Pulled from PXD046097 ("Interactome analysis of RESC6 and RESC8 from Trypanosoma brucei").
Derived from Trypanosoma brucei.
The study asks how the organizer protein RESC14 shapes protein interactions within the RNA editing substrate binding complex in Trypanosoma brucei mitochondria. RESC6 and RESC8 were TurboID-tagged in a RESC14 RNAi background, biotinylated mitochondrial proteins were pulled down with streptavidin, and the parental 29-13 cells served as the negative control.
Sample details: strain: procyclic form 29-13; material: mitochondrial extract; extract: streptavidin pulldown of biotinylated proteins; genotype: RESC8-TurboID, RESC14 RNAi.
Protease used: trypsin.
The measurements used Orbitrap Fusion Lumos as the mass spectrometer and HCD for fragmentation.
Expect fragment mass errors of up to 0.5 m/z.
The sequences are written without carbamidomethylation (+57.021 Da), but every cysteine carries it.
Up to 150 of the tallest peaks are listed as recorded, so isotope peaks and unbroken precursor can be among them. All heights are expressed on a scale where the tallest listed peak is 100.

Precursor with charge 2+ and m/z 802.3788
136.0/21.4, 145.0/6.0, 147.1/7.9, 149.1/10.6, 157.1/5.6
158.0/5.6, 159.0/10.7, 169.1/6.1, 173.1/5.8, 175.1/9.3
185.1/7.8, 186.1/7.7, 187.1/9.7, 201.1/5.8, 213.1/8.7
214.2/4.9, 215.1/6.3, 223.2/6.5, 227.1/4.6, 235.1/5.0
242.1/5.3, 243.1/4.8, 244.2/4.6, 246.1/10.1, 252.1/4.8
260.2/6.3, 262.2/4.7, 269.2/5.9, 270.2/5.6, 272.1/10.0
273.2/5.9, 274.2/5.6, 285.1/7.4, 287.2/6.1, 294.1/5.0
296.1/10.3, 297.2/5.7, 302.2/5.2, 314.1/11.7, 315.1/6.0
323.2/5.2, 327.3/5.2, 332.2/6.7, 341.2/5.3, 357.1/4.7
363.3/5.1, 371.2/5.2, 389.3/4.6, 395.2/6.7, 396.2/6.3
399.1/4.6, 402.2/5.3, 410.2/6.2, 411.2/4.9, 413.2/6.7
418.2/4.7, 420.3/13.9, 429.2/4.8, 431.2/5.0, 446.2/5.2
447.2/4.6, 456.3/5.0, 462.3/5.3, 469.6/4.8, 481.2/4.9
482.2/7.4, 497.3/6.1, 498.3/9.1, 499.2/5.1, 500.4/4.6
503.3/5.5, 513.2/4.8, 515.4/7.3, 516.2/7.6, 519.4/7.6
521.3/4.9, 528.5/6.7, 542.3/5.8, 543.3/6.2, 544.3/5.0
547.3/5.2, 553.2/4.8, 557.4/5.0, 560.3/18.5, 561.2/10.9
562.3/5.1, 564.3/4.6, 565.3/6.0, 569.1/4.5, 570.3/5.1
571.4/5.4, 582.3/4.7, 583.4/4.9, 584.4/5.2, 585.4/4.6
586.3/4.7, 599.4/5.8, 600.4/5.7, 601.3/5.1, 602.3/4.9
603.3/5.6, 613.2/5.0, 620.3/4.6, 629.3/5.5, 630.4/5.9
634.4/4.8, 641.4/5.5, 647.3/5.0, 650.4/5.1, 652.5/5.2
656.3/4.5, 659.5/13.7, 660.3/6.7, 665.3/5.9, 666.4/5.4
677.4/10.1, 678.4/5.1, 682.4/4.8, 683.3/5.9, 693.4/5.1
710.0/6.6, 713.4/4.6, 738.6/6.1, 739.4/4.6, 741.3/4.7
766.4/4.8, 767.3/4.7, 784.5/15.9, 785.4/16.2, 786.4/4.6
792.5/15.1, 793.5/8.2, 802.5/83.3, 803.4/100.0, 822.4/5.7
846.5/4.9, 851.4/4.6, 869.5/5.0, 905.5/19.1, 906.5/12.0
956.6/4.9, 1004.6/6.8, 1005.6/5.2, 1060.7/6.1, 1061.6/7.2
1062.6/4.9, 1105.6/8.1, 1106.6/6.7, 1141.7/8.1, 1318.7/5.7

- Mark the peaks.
  147.1 = y1 | 262.2 = y2 | 363.3 = y3 | 420.3 = y4 | 519.4 = y5 | 677.4 = y7 | 792.5 = y8 | 905.5 = y9 | 1004.6 = y10 | 1105.6 = y11 | 659.5 = y13^2 | 173.1 = b2 | 287.2 = b3 | 269.2 = b3-H2O | 481.2 = b5-H2O | 482.2 = b5-NH3 | 582.3 = b6-H2O | 583.4 = b6-NH3 | 682.4 = b7-NH3 | 145.0 = a2 | 678.4 = y7 M+1 | 906.5 = y9 M+1 | 1005.6 = y10 M+1 | 1106.6 = y11 M+1

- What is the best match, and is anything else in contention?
  1. DGNPDTVLDSAVGTDK: confident

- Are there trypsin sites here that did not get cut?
  Zero missed sites.

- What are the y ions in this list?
  y1, y2, y3, y4, y5, y7, y8, y9, y10, y11 and y13.

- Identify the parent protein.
  Uncharacterized protein (Tb09.211.3890, Q38DC0), residues 185 to 200.